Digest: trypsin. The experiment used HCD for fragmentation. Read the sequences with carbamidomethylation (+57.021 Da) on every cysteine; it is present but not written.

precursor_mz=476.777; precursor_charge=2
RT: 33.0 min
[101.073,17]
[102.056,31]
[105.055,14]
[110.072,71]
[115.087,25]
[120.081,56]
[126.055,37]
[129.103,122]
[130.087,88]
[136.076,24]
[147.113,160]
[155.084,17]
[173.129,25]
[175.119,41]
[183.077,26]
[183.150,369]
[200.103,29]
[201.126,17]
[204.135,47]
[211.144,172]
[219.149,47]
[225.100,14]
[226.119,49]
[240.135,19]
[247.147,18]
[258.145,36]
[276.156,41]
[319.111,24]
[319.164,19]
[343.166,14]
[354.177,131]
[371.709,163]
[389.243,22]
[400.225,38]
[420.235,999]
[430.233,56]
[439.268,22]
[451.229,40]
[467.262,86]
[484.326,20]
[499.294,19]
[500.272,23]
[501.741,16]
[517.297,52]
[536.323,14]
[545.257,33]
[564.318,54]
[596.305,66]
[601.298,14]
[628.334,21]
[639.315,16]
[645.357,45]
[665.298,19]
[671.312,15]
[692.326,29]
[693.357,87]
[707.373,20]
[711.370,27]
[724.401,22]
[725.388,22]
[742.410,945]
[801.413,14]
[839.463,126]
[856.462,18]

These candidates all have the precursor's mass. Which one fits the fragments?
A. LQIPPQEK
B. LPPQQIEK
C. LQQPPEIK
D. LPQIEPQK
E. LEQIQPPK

Option B: LPPQQIEK.

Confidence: 0.99
Fragment annotation: 147.113 y1; 276.156 y2; 389.243 y3; 517.297 y4; 645.357 y5; 742.410 y6; 371.709 y6++; 839.463 y7; 420.235 y7++; 211.144 b2; 564.318 b5; 129.103 y1-H2O; 130.087 y1-NH3; 258.145 y2-H2O; 500.272 y4-NH3; 628.334 y5-NH3; 724.401 y6-H2O; 725.388 y6-NH3; 183.150 a2; 536.323 a5; 226.119 int PQ; 354.177 int PQQ; 451.229 int PPQQ; 467.262 int PQQI; 596.305 int PQQIE; 693.357 int PPQQIE; 102.056 imm E